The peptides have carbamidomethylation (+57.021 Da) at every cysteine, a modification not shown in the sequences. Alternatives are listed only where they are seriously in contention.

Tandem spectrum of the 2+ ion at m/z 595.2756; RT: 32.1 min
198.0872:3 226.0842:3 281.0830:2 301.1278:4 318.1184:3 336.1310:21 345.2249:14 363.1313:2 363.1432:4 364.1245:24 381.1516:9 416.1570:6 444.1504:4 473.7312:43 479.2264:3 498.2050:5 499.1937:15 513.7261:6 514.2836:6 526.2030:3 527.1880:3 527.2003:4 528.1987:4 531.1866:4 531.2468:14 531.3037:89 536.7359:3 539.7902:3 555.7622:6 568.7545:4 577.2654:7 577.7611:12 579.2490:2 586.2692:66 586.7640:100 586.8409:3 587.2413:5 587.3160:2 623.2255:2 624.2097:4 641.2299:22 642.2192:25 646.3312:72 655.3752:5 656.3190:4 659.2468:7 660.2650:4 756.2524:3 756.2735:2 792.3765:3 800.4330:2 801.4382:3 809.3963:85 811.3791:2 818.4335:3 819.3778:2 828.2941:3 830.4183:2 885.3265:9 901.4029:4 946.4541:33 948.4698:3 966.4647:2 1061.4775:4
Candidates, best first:
1. QDHYDWGLR (confident, 99%)
PTMs: none; Elemental formula: C53H72N16O16; Theoretical neutral mass: 1188.5312 Da; Mass error: +4.6 ppm; Matched intensity: 80%; Bonds covered: 6 of 8; Observed mass: 1188.537 Da; Order not fixed by the main ion series: G7-R9
Annotated peaks: b2-18 at 226.0842, internal-HY at 301.1278, y3 at 345.2249, b3-18 at 363.1432, b3-17 at 364.1245, b3 at 381.1516, internal-DHY at 416.1570, y7^2 at 473.7312, y4-17 at 514.2836, b4-18 at 526.2030, b4-17 at 527.1880, internal-DHYD at 531.1866, y8^2 at 531.2468, y4 at 531.3037, parent-18^2 at 586.2692, parent-17^2 at 586.7640, b5-18 at 641.2299, b5-17 at 642.2192, y5 at 646.3312, b5 at 659.2468, y6-17 at 792.3765, y6 at 809.3963, b6-17 at 828.2941, b7-17 at 885.3265, y7 at 946.4541, y8 at 1061.4775

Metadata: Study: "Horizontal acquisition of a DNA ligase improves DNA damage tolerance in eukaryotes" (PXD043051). Organism: Adineta vaga. Recorded for this sample: material: whole animal soluble protein extract. Protease for the digest: trypsin. The mass spectrometer was timsTOF Pro.